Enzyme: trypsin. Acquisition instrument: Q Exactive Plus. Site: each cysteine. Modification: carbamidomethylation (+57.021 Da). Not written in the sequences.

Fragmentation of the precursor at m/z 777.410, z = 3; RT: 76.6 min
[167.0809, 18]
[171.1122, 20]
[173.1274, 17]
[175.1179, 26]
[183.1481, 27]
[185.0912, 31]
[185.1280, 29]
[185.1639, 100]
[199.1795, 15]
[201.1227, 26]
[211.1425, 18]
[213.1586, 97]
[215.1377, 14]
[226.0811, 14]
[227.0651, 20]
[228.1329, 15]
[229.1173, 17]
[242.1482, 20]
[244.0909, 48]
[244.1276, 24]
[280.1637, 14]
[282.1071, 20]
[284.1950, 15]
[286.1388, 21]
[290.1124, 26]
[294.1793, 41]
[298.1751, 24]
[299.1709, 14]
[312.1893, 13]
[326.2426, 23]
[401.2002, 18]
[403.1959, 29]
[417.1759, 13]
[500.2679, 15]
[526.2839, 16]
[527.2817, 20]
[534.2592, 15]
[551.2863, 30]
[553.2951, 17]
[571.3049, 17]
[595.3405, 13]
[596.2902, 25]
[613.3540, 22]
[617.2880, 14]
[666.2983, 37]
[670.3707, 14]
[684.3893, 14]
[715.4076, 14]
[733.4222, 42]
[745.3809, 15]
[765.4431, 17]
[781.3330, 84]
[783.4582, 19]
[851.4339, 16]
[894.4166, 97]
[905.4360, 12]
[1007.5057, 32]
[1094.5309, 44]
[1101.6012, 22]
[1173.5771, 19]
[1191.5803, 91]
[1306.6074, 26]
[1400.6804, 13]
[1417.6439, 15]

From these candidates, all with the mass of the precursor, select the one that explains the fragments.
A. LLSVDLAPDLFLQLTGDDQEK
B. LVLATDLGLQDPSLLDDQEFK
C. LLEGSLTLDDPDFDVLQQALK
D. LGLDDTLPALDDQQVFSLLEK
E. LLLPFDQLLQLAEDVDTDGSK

Candidate B.

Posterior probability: 0.99
What each peak is:
ion	m/z
internal PS-H2O	167.0809
internal LG	171.1122
internal SL-CO	173.1274
internal PS	185.0912
internal LA	185.1280
a2	185.1639
internal SL	201.1227
b2	213.1586
internal DL	229.1173
internal LQ	242.1482
internal QD	244.0909
internal PSL-H2O	280.1637
internal VLA	284.1950
internal DLG	286.1388
y2	294.1793
internal PSL	298.1751
internal GLQ	299.1709
b3	326.2426
internal LATD	401.2002
internal PSLLD	526.2839
y4-NH3	534.2592
y4	551.2863
b6-H2O	595.3405
y10^2	596.2902
b6	613.3540
y5	666.2983
b8-H2O	765.4431
y6	781.3330
b8	783.4582
y7	894.4166
y8	1007.5057
y9	1094.5309
y10-H2O	1173.5771
y10	1191.5803
y11	1306.6074
y12-NH3	1417.6439